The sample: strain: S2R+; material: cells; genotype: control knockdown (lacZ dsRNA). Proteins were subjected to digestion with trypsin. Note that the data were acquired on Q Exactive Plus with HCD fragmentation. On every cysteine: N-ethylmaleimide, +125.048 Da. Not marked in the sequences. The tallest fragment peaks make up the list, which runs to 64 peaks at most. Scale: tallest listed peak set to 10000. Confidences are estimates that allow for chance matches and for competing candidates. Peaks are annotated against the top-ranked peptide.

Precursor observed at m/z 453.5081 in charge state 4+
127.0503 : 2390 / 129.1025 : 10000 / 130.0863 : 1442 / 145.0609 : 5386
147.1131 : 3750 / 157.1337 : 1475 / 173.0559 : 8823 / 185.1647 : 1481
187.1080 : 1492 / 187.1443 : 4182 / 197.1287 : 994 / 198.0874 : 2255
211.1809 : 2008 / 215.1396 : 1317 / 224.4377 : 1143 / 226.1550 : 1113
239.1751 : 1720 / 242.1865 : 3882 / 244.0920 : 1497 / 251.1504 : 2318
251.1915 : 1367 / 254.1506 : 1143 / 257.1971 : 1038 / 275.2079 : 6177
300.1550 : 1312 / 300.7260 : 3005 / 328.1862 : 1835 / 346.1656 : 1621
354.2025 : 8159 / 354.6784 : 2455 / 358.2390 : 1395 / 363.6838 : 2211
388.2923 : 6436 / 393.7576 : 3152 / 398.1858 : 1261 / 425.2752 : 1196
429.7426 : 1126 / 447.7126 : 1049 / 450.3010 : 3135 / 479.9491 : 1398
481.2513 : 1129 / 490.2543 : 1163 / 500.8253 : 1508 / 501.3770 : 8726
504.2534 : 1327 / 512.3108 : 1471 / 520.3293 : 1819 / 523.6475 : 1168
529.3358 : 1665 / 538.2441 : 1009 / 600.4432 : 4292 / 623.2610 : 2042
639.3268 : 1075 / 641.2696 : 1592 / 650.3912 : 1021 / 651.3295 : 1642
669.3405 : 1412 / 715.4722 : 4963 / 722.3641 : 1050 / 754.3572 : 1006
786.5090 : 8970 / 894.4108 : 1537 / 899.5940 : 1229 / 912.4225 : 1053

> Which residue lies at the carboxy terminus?
K = lysine.

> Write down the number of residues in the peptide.
The peptide has 17 residues.

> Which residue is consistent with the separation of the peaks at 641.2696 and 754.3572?
Taking the difference yields 113.0876, in agreement with leucine or isoleucine (L/I), residue mass 113.0841.

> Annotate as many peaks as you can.
147.1131	y1
275.2079	y2
388.2923	y3
501.3770	y4
251.1915	y4++
600.4432	y5
300.7260	y5++
715.4722	y6
358.2390	y6++
786.5090	y7
393.7576	y7++
899.5940	y8
450.3010	y8++
500.8253	y9++
529.3358	y10++
173.0559	b2
244.0920	b3
641.2696	b6
754.3572	b7
912.4225	b9
129.1025	y1-H2O
130.0863	y1-NH3
257.1971	y2-H2O
520.3293	y10-H2O++
650.3912	y12-H2O++
623.2610	b6-H2O
894.4108	b9-H2O
447.7126	b9-H2O++
504.2534	b10-H2O++
145.0609	a2
187.1443	int TL-CO
197.1287	int TL-H2O
215.1396	int TL
242.1865	int LK
251.1504	int LH
300.1550	int LAD
328.1862	int DVL
398.1858	int LHM(ox)

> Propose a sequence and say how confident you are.
DGALHM(ox)IGTLADVLLKK, probability 0.99

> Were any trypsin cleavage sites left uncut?
1: after K16.

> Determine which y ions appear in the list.
y1, y2, y3, y4, y5, y6, y7, y8, y9 and y10.

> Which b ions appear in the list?
b2, b3, b6, b7 and b9.